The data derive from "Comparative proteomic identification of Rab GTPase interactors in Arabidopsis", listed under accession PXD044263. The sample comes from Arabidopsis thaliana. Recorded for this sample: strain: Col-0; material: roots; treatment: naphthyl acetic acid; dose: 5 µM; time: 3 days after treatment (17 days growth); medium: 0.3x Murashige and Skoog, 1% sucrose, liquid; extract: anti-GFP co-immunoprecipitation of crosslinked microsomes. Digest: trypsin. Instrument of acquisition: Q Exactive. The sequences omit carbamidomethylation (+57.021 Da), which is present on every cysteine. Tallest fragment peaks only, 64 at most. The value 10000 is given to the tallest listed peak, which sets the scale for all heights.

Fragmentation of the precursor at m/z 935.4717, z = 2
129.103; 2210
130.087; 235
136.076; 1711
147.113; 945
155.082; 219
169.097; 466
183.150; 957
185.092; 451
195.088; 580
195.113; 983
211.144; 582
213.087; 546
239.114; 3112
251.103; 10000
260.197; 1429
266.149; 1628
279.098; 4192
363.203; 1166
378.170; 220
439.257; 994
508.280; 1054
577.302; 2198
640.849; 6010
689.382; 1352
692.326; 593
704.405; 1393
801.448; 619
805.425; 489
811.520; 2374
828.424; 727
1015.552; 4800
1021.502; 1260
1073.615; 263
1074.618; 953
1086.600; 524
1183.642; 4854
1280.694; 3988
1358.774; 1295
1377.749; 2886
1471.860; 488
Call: DYVDPPPAPLLDMGELK (0.99)
PTMs: none
Error: +3.1 ppm
Matched intensity: 81%
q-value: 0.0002
Protein: Aquaporin PIP2-7 (PIP2-7, P93004)
Protein positions: 16-32
Assigned peaks: 251.103 [a2], 640.849 [y12 2+], 1183.642 [y11], 1015.552 [y9], 279.098 [b2], 1280.694 [y12], 1377.749 [y13], 129.103 [y1-H2O], 577.302 [y5], 136.076 [immonium Y], 266.149 [int(PPA)], 260.197 [y2], 689.382 [y13 2+], 363.203 [int(PPPA)], 508.280 [y9 2+], 439.257 [int(PLLD)], 195.113 [int(PP)], 183.150 [int(PL-CO)], 147.113 [y1], 692.326 [y6], 211.144 [int(PL)], 213.087 [int(DP)], 1086.600 [y10], 805.425 [y7], 169.097 [int(PA)], 185.092 [int(DP-CO)], 130.087 [y1-NH3], 378.170 [b3]